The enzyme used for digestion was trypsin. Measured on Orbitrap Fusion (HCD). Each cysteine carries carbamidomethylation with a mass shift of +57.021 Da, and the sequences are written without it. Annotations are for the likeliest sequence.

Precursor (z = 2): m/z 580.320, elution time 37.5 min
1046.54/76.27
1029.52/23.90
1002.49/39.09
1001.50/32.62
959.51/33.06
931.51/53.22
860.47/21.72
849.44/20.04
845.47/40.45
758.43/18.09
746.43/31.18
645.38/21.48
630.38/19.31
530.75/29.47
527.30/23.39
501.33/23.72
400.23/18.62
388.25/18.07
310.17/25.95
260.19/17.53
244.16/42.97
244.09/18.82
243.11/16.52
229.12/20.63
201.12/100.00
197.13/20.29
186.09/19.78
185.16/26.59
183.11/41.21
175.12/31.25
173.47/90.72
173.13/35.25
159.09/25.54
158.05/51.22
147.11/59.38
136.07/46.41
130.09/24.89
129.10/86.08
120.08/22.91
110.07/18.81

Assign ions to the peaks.
y1-H2O 129.10
y1-NH3 130.09
y1 147.11
a2 173.13
b2-H2O 183.11
b2 201.12
y2 260.19
y3 388.25
y4 501.33
y5 630.38
y6 758.43
y7 845.47
y8 959.51
y9-NH3 1029.52
y9 1046.54

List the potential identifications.
ISNSQEIQLK (confidence 99%)

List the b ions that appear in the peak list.
b2.

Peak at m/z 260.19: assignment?
The ion y2 accounts for m/z 260.19: the last 2 residues (LK), charge 1+.